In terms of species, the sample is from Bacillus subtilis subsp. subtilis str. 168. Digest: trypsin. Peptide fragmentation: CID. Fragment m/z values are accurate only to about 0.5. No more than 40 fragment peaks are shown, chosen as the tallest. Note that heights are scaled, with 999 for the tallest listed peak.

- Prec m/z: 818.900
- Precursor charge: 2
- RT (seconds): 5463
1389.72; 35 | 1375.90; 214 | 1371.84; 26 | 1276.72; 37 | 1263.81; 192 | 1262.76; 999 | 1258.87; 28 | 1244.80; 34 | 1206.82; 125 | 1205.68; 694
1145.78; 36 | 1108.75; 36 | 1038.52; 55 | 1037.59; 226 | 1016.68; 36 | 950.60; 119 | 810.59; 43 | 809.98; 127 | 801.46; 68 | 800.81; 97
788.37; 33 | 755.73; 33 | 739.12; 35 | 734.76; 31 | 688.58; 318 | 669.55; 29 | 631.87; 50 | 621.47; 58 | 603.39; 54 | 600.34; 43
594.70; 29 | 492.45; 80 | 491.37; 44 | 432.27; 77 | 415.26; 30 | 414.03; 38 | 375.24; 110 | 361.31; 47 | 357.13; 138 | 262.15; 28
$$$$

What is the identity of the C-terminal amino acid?
K, lysine.

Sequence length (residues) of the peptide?
It contains 15 residues.

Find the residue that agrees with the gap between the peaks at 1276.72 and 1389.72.
gap=113.00; residue=leucine or isoleucine (L/I); residue mass=113.08

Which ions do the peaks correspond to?
361.31: y3 +LTK; 492.45: y4 +M; 621.47: y5 +E; 950.60: y8 +ESI; 1037.59: y9 +S; 1108.75: y10 +A; 1205.68: y11 +P; 1262.76: y12 +G; 631.87: y12++; 1375.90: y13 +I; 688.58: y13++; 739.12: y14++ +T; 262.15: b2 +C(cam)T; 375.24: b3 +I; 432.27: b4 +G; 600.34: b6 +PA; 1016.68: b10; 1145.78: b11 +E; 1276.72: b12 +M; 1389.72: b13 +L; 1244.80: y12-H2O; 357.13: b3-H2O; 1371.84: b13-H2O; 788.37: a8; 809.98: precursor-H2O++; 1038.52: y9 iso1; 1206.82: y11 iso1; 1263.81: y12 iso1

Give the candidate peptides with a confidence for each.
1. C(cam)TIGPASESIEMLTK [0.99]

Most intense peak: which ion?
m/z 1262.76 represents y12, namely the last 12 residues (GPASESIEMLTK), charge 1+.

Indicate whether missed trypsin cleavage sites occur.
No missed cleavages.

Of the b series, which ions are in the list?
b2, b3, b4, b6, b10, b11, b12 and b13.

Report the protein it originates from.
Pyruvate kinase (pyk, P80885), residues 8 to 22.